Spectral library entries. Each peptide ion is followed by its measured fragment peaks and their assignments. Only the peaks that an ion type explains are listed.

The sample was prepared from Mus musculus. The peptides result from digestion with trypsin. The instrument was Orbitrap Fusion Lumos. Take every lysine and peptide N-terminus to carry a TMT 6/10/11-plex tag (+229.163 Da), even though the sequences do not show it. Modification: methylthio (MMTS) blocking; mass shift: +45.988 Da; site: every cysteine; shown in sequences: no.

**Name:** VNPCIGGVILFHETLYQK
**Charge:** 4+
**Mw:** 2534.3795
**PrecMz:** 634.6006
# mass,rel. int.,Ion
102.05,3.9,imm. E
110.07,7.7,imm. H
120.08,18.0,imm. F
214.12,7.8,internal-GGV
230.17,23.2,intact tag
301.24,4.2,a1
327.20,10.7,internal-IGGV
329.24,7.2,b1
376.28,16.4,y1
443.28,100.0,b2
574.32,6.7,y7++
647.85,7.7,y8++
661.33,7.9,a4
689.33,31.2,b4
704.39,10.0,y9++
760.94,6.3,y10++
761.44,9.8,y10++ M+1
838.98,4.3,y12++
839.48,7.6,y12++ M+1
867.49,17.5,y13++
867.99,25.2,y13++ M+1
916.46,9.2,b7
924.03,6.6,y14++
1010.57,7.8,y6
1147.63,9.7,y7
1294.70,12.1,y8
1407.78,7.9,y9
Certainty: confident, 99%